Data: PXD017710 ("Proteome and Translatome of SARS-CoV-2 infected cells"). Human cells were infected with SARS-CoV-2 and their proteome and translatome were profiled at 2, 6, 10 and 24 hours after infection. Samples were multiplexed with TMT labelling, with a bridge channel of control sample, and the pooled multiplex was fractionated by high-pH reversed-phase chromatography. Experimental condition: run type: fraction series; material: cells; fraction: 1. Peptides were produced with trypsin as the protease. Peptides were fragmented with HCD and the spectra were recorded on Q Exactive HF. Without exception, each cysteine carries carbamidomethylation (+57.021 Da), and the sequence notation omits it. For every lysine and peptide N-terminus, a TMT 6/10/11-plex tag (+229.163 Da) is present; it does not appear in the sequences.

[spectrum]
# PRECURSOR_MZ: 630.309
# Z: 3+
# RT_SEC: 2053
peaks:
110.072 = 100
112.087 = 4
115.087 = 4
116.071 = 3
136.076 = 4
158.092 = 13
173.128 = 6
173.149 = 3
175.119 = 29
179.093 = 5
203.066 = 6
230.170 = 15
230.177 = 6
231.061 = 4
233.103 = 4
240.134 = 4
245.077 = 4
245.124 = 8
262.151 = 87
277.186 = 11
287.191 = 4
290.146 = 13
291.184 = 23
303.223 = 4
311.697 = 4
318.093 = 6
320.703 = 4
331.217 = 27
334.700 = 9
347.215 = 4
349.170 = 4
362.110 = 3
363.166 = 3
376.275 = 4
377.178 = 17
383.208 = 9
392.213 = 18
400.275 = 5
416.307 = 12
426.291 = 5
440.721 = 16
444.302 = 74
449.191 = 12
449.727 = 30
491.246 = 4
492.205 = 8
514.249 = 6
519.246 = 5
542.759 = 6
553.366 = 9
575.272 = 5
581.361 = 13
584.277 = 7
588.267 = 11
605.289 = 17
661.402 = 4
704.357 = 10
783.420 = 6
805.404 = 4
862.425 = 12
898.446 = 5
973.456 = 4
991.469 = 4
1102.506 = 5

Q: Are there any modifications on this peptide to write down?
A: No modification to report.

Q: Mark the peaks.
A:
  110.072 imm(H)
  112.087 imm(R-NH3)
  158.092 y1-NH3+
  175.119 y1+
  203.066 int. SD
  230.170 tag ion
  231.061 int. DD
  245.077 int. DE
  245.124 y2-NH3+
  262.151 y2+
  291.184 b3++
  303.223 a1+
  318.093 int. SDD
  331.217 b1+
  334.700 b4++
  377.178 y3+
  383.208 b5-H2O++
  392.213 b5++
  416.307 a2+
  426.291 b2-H2O+
  440.721 b6-H2O++
  444.302 b2+
  449.727 b6++
  492.205 y4+
  514.249 b7++
  542.759 b8++
  553.366 a3+
  581.361 b3+
  584.277 b9-H2O++
  588.267 y5-NH3+
  605.289 y5+
  704.357 y6+
  783.420 b5+
  805.404 y7+
  862.425 y8+
  898.446 b6+
  973.456 y9-H2O+
  991.469 y9+

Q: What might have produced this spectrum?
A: TLHSDDEGTVLDDSR [99%]